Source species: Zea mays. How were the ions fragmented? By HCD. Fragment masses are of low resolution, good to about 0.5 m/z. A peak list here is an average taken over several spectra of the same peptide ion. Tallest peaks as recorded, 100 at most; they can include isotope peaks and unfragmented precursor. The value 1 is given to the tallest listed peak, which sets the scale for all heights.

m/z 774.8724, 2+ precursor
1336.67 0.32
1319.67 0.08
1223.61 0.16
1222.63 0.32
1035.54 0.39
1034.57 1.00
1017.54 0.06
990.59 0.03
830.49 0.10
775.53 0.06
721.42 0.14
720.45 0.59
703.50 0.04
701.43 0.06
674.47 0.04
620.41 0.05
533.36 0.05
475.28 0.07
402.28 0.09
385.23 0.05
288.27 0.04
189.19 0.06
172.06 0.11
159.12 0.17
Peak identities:
1034.57  y9
720.45  y7
1035.54  y9 iso1
1336.67  y12
1222.63  y11
159.12  imm. W
1223.61  y11 iso1
721.42  y7 iso1
830.49  y8-H2O
1319.67  y12-NH3
475.28  y4
701.43  b6
703.50  y7-NH3
Assignment: VLNGMWQTSGGWGR - confident, 99%
Modified residues: none
Order taken from the database: V1-L2, G4-M5, T8-G10, G11-R14